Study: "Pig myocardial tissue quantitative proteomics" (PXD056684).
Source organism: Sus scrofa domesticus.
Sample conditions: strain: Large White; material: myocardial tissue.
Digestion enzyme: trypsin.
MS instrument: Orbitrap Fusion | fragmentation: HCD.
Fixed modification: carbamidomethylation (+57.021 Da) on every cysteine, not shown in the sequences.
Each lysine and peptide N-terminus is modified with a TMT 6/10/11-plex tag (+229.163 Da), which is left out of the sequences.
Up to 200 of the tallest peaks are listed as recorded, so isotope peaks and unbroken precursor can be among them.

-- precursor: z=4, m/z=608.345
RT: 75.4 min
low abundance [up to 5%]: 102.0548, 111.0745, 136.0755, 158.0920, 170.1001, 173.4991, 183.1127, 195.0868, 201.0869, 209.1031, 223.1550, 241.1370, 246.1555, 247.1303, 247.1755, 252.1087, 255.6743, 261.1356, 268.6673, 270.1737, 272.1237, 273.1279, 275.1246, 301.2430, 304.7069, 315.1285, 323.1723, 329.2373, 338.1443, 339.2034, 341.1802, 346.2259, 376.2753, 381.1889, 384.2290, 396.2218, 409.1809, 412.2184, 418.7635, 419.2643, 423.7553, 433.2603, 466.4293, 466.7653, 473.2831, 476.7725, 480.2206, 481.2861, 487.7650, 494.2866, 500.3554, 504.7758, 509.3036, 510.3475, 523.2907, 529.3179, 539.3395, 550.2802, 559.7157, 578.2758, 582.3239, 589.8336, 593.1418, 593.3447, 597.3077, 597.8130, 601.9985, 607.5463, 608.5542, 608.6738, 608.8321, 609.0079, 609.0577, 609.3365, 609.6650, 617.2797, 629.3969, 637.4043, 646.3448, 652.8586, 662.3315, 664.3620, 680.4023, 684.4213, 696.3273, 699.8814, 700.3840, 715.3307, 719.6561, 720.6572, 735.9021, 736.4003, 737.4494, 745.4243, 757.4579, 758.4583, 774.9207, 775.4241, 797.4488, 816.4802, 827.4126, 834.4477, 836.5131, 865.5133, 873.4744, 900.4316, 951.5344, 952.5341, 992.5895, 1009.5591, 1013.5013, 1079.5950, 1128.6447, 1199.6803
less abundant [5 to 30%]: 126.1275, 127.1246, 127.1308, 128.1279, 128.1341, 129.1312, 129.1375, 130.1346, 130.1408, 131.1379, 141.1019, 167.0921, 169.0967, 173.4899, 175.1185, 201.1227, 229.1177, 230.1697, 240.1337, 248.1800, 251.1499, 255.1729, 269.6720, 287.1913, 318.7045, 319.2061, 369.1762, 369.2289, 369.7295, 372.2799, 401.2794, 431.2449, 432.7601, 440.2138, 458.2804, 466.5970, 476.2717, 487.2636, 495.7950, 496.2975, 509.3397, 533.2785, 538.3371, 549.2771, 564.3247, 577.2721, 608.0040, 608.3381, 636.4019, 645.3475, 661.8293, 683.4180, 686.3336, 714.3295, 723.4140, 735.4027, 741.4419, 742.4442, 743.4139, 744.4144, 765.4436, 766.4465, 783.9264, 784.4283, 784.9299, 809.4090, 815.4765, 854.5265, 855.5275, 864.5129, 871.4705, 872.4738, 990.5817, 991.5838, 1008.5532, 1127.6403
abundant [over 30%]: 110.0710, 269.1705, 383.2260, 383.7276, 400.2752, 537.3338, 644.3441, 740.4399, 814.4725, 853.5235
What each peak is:
102.0548	Imm-E
110.0710	Imm-H
111.0745	Imm-H M+1
126.1275	reporter ion
127.1246	reporter ion
127.1308	reporter ion
128.1279	reporter ion
128.1341	reporter ion
129.1312	reporter ion
129.1375	reporter ion
130.1346	reporter ion
130.1408	reporter ion
131.1379	reporter ion
141.1019	PA-CO internal
158.0920	y1-NH3+
169.0967	PA internal
170.1001	PA internal M+1
175.1185	y1+
201.0869	AE internal
201.1227	VE-CO internal
209.1031	AH internal
223.1550	IH-CO internal
229.1177	VE internal
230.1697	cleaved tag
240.1337	PAA internal
241.1370	PAA internal M+1
246.1555	y2+
247.1303	HH-CO internal
251.1499	IH internal
269.1705	b3++
269.6720	b3++ M+1
270.1737	b3++ M+2
272.1237	AAE internal
275.1246	HH internal
287.1913	b1+
318.7045	b4++
319.2061	b4++ M+1
338.1443	EAH internal
339.2034	PLQ internal
369.1762	PAAE internal
372.2799	a2+
383.2260	b5++
383.7276	b5++ M+1
384.2290	b5++ M+2
396.2218	GPLQ internal
400.2752	b2+
401.2794	b2+ M+1
409.1809	AEAH internal
423.7553	b6-H2O++
432.7601	b6++
433.2603	b6++ M+1
440.2138	PAAEA internal
473.2831	y4+
481.2861	b7++
495.7950	y9++
496.2975	y9++ M+1
509.3036	PLQVA internal
509.3397	a3+
510.3475	a3+ M+1
537.3338	b3+
538.3371	b3+ M+1
539.3395	b3+ M+2
564.3247	y10++
577.2721	PAAEAH internal
578.2758	PAAEAH internal M+1
636.4019	b4+
637.4043	b4+ M+1
664.3620	y12++
683.4180	y6+
684.4213	y6+ M+1
699.8814	y13++
700.3840	y13++ M+1
723.4140	y7-NH3+
735.4027	y14++
735.9021	y14++ M+1
736.4003	y14++ M+2
737.4494	a5+
740.4399	y7+
741.4419	y7+ M+1
742.4442	y7+ M+2
765.4436	b5+
766.4465	b5+ M+1
774.9207	y15-H2O++
775.4241	y15-H2O++ M+1
783.9264	y15++
784.4283	y15++ M+1
784.9299	y15++ M+2
836.5131	a6+
853.5235	y8+
854.5265	y8+ M+1
855.5275	y8+ M+2
864.5129	b6+
865.5133	b6+ M+1
990.5817	y9+
991.5838	y9+ M+1
992.5895	y9+ M+2
1127.6403	y10+
1128.6447	y10+ M+1
Putative peptide: GIHVEVPAAEAHHLGPLQVAR, secure, 99%
Elemental formula: C106[13C]4H177N32[15N]O29
Calculated mass: 2429.3495 Da
Matched intensity: 68%
Backbone bonds with an ion: 17 of 20
Measured neutral mass: 2429.351 Da
Residues the ladder does not order: E10-A11, P16-L17, Q18-V19
Likely co-fragmented peptide: VEADVAGHGQEVLIR (3+, m/z 608.01): b2+ 458.2804, y4+ 500.3554, b3+ 529.3179, y5+ 629.3969, b4+ 644.3441, b5+ 743.4139, y6+ 757.4579, y7+ 814.4725, b7+ 871.4705, y8+ 951.5344, y9+ 1008.5532, y10+ 1079.5950